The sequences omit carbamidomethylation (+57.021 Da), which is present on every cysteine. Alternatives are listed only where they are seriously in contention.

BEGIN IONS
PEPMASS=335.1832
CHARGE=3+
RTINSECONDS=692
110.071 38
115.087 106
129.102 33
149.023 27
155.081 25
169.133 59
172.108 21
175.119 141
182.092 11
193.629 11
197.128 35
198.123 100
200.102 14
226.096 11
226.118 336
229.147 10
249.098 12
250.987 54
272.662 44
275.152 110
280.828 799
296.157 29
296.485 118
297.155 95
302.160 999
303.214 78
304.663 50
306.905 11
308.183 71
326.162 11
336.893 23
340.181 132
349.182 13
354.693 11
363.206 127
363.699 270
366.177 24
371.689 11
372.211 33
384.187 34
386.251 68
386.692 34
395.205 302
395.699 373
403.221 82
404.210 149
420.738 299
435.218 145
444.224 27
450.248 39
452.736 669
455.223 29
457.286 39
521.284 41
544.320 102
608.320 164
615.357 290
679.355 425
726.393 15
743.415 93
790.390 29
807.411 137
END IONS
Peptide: VPQASAM[+15.9949]KR (99%)
Modifications: oxidation on M7
Theoretical neutral mass: 1002.5280 Da
Explained intensity: 66%
Protein: Adenosylhomocysteinase 3 (AHCYL2, Q96HN2)
Organism: Homo sapiens
Measured neutral mass: 1002.528 Da
Stretches of unproven order: none
Marked peaks:
169.133 → a2
175.119 → y1
197.128 → b2
272.662 → y5-CH4SO++
297.155 → internal PQA
302.160 → y8+++
303.214 → y2
304.663 → y5++
308.183 → y6-CH4SO++
340.181 → y6++
372.211 → y7-CH4SO++
384.187 → internal PQAS
386.251 → y3-CH4SO
395.205 → y7-H2O++
395.699 → y7-NH3++
404.210 → y7++
420.738 → y8-CH4SO++
444.224 → y8-NH3++
450.248 → y3
452.736 → y8++
455.223 → internal PQASA
457.286 → y4-CH4SO
521.284 → y4
544.320 → y5-CH4SO
608.320 → y5
615.357 → y6-CH4SO
679.355 → y6
743.415 → y7-CH4SO
790.390 → y7-NH3
807.411 → y7

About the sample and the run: The sample was sourced from Homo sapiens. The proteins underwent trypsin digestion. Fragmentation = HCD.